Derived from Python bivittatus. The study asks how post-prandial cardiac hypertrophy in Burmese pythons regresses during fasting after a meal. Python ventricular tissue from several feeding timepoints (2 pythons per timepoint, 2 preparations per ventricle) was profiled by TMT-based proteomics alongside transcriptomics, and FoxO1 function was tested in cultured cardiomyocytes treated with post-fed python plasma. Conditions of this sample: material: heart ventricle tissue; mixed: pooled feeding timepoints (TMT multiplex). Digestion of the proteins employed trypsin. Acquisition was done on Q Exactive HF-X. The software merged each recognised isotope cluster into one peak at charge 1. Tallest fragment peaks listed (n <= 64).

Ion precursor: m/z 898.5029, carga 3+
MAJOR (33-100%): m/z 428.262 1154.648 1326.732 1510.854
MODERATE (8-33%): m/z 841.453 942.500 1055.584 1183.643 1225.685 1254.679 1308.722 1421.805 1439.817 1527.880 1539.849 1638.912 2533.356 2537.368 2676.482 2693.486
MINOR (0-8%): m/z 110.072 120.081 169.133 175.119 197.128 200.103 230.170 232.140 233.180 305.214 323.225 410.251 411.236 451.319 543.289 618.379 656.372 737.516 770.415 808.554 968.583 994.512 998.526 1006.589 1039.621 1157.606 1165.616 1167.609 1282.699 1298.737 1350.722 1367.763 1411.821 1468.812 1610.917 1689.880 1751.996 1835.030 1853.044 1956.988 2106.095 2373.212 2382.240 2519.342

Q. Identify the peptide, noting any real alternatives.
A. (+304.21)-K(+304.21)AC(+57.02)ADATLAQITANIDPVGR
Est. probability: 0.99

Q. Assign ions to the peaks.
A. y1 at 175.119 | y2 at 232.140 | y4 at 428.262 | y5 at 543.289 | y6 at 656.372 | y7 at 770.415 | y8 at 841.453 | y9 at 942.500 | y10 at 1055.584 | y11 at 1183.643 | y12 at 1254.679 | y13 at 1367.763 | y14 at 1468.812 | y15 at 1539.849 | y19 at 1956.988 | b1 at 737.516 | b2 at 808.554 | b3 at 968.583 | b4 at 1039.621 | b5 at 1154.648 | b6 at 1225.685 | b7 at 1326.732 | b8 at 1439.817 | b9 at 1510.854 | b10 at 1638.912 | b11 at 1751.996 | b12 at 1853.044 | y4-H2O at 410.251 | y4-NH3 at 411.236 | b7-H2O at 1308.722 | b8-H2O at 1421.805 | b12-H2O at 1835.030 | a7 at 1298.737 | a8 at 1411.821 | a10 at 1610.917 | p at 2693.486 | int. PV-CO at 169.133 | int. PV at 197.128 | int. AQ at 200.103 | whole tag at 305.214